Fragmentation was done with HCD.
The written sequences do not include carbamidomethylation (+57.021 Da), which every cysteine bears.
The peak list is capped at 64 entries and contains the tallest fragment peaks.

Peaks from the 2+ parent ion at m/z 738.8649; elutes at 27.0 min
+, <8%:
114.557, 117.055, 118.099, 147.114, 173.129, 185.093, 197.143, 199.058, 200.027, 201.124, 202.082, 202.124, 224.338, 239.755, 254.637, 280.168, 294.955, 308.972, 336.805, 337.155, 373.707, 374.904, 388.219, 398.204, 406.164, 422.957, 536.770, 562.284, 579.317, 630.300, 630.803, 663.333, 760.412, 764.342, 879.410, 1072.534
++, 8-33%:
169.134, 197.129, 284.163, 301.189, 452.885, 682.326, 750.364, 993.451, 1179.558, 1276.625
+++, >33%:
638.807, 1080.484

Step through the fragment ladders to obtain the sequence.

With a charge of 2+, the precursor at m/z 738.8649 amounts to 1475.715 Da as a neutral molecule.

y ladder from the C-terminus, baseline water + proton = 19.018:
y1 147.114: +128.096 = K
y3 301.189: +154.075 = tentatively G + P, order unknown
y4 388.219: +87.030 = S
y6 562.284: +174.065 = perhaps S + S
y7 663.333: +101.049 = T
y8 750.364: +87.031 = S
y9 879.410: +129.046 = E
y10 993.451: +114.041 = N
y11 1080.484: +87.033 = S
y12 1179.558: +99.074 = V
MH+ - last y ion: 297.16 = a gap, left open

Combined: [gap 297.16]VSNEST[gap 174.065]S[gap 154.075]K. These steps give only the mass of each gap.

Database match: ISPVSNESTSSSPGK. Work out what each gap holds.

The gap of 297.16 is ISP, calculated 297.169.
The gap of 174.065 is SS, calculated 174.064.
The gap of 154.075 is PG, calculated 154.074.
Total: 1475.710 Da calculated, 1475.715 Da from the precursor.

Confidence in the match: 99%
Identified fragments:
147.114 → y1
169.134 → internal PV-CO
173.129 → a2
185.093 → internal SP
197.129 → internal PV
201.124 → b2
202.082 → internal SN
280.168 → b3-H2O
284.163 → y3-NH3
301.189 → y3
388.219 → y4
398.204 → internal PVSN
562.284 → y6
630.300 → y13-NH3++
630.803 → y13-NH3++ isotope
638.807 → y13++
663.333 → y7
682.326 → y14++
750.364 → y8
879.410 → y9
993.451 → y10
1080.484 → y11
1179.558 → y12